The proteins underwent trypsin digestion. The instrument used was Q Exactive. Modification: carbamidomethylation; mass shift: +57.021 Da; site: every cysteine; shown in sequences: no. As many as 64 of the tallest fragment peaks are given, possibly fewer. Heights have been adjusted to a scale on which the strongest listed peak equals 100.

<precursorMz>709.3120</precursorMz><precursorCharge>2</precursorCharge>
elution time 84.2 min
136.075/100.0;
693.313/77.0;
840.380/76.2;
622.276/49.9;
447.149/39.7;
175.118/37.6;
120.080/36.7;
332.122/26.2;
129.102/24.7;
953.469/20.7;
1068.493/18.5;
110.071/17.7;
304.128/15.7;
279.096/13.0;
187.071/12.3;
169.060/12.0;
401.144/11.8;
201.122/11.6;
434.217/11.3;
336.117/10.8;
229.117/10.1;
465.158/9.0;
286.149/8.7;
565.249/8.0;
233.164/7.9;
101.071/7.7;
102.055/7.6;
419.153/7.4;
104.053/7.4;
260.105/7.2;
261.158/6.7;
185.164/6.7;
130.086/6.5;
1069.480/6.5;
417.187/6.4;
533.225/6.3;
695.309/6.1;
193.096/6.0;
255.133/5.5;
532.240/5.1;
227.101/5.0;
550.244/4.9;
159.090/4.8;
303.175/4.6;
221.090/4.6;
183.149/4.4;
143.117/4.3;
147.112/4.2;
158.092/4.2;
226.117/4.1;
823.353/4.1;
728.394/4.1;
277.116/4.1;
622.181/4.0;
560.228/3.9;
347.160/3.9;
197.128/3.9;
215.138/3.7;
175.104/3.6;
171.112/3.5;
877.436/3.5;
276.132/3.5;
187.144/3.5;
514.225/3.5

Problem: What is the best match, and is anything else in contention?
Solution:
1) EGYDLFAGMMQR (confident)

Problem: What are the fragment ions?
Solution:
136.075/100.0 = Imm-Y;
693.313/77.0 = y6;
840.380/76.2 = y7;
622.276/49.9 = y5;
447.149/39.7 = b4-18;
175.118/37.6 = y1;
120.080/36.7 = Imm-F;
332.122/26.2 = b3-18;
129.102/24.7 = ?;
953.469/20.7 = y8;
1068.493/18.5 = y9;
110.071/17.7 = ?;
304.128/15.7 = ?;
279.096/13.0 = YD internal;
187.071/12.3 = b2;
169.060/12.0 = b2-18;
401.144/11.8 = ?;
201.122/11.6 = DL-28 internal;
434.217/11.3 = y3;
336.117/10.8 = GYD internal;
229.117/10.1 = DL internal;
465.158/9.0 = b4;
286.149/8.7 = y2-17;
565.249/8.0 = y4;
233.164/7.9 = LF-28 internal;
101.071/7.7 = Imm-Q;
102.055/7.6 = a1;
419.153/7.4 = ?;
104.053/7.4 = Imm-M;
260.105/7.2 = MQ internal;
261.158/6.7 = LF internal;
185.164/6.7 = ?;
130.086/6.5 = ?;
1069.480/6.5 = ?;
417.187/6.4 = y3-17;
533.225/6.3 = ?;
695.309/6.1 = ?;
193.096/6.0 = GY-28 internal;
255.133/5.5 = ?;
532.240/5.1 = ?;
227.101/5.0 = ?;
550.244/4.9 = ?;
159.090/4.8 = ?;
303.175/4.6 = y2;
221.090/4.6 = GY internal;
183.149/4.4 = ?;
143.117/4.3 = ?;
147.112/4.2 = ?;
158.092/4.2 = y1-17;
226.117/4.1 = ?;
823.353/4.1 = y7-17;
728.394/4.1 = ?;
277.116/4.1 = ?;
622.181/4.0 = ?;
560.228/3.9 = b5-18;
347.160/3.9 = y6^2+;
197.128/3.9 = ?;
215.138/3.7 = ?;
175.104/3.6 = ?;
171.112/3.5 = ?;
877.436/3.5 = ?;
276.132/3.5 = FAG internal;
187.144/3.5 = ?;
514.225/3.5 = ?

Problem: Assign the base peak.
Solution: m/z 136.075 = Imm-Y; the immonium ion of tyrosine.

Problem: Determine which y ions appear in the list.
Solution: y1, y2, y3, y4, y5, y6, y7, y8 and y9.